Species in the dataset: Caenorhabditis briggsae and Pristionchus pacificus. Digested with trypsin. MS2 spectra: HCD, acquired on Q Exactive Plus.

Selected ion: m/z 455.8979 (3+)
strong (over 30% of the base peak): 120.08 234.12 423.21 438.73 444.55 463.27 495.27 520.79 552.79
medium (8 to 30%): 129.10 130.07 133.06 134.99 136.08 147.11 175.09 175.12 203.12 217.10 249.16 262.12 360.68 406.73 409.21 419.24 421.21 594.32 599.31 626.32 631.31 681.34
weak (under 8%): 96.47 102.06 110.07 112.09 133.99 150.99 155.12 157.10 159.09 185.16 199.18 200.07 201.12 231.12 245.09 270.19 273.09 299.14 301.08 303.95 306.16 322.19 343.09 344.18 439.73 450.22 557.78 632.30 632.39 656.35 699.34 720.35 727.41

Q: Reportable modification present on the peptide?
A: Yes. On the peptide: oxidation on M8.

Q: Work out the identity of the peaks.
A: 112.09 R-NH3 immonium | 120.08 F immonium | 175.12 y1 | 234.12 a2 | 245.09 b2-NH3 | 262.12 b2 | 270.19 internal LR | 306.16 y2 | 360.68 y6 2+ | 406.73 y7-CH4SO 2+ | 419.24 y3 | 438.73 y7 2+ | 450.22 prec-NH3 3+ | 463.27 y8-CH4SO 2+ | 495.27 y8 2+ | 520.79 y9-CH4SO 2+ | 552.79 y9 2+ | 594.32 y10-CH4SO 2+ | 626.32 y10 2+ | 656.35 y6-CH4SO | 720.35 y6

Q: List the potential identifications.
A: NFDLRPGM(+15.99)IMR [0.98]

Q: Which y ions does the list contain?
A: y1, y2, y3, y6, y7, y8, y9 and y10.